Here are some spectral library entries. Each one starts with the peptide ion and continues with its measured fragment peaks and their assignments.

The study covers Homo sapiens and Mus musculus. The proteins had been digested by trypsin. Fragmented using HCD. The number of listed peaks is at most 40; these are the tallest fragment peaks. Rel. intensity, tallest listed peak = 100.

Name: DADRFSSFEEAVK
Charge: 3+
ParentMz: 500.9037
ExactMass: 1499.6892
peak_mz: [120.081, 129.102, 130.086, 141.066, 147.113, 159.076, 187.071, 199.180, 204.134, 207.112, 246.181, 289.139, 315.166, 317.218, 330.129, 332.193, 445.277, 446.262, 458.196, 557.295, 558.364, 575.304, 605.268, 637.848, 657.819, 671.447, 674.288, 692.298, 693.331, 694.391, 722.371, 751.335, 761.320, 779.332, 809.404, 812.408, 830.419, 926.396, 943.503, 1069.455]
i: [100, 19, 18, 9, 40, 58, 16, 18, 14, 11, 15, 10, 9, 14, 9, 10, 15, 20, 9, 10, 17, 37, 10, 19, 35, 8, 9, 12, 10, 26, 23, 9, 17, 28, 15, 9, 21, 8, 15, 11]
ann: ["immonium F", "y1-H2O", "y1-NH3", null, "y1", "a2", "b2", null, null, null, "y2", null, null, "y3", "internal EEA", null, null, "y4", "b4", "y5-H2O", null, "y5", "b5", null, "y11++", null, "b6-H2O", "b6", "y12++", null, "y6", "a7", "b7-H2O", "b7", "y7", null, null, "b8", null, null]
Certainty: confident, 99%

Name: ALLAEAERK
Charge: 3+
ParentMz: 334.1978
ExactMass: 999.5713
peak_mz: [110.071, 120.081, 129.102, 130.086, 131.118, 147.113, 156.077, 157.133, 173.092, 175.120, 176.107, 185.128, 199.181, 201.087, 221.129, 226.119, 227.175, 231.113, 242.150, 248.141, 255.145, 266.161, 284.137, 284.172, 303.214, 307.667, 316.670, 352.190, 363.178, 394.220, 408.732, 434.229, 434.726, 435.222, 503.295, 509.284, 575.282, 610.329, 632.336, 703.372]
i: [26, 30, 25, 15, 12, 16, 7, 100, 9, 8, 11, 31, 9, 9, 12, 6, 6, 12, 9, 5, 15, 9, 6, 23, 8, 11, 5, 21, 5, 5, 13, 8, 9, 6, 31, 31, 9, 7, 48, 48]
ann: [null, null, "y1-H2O", "y1-NH3", null, "y1", null, "a2", "internal AE-CO", null, null, "b2", "internal LL-CO", "internal AE", null, null, "internal LL", null, null, null, null, null, null, null, "y2", "y5-H2O++", "y5++", "y6++", null, null, "y7++", null, null, null, "y4", null, null, null, "y5", "y6"]
Certainty: confident, 99%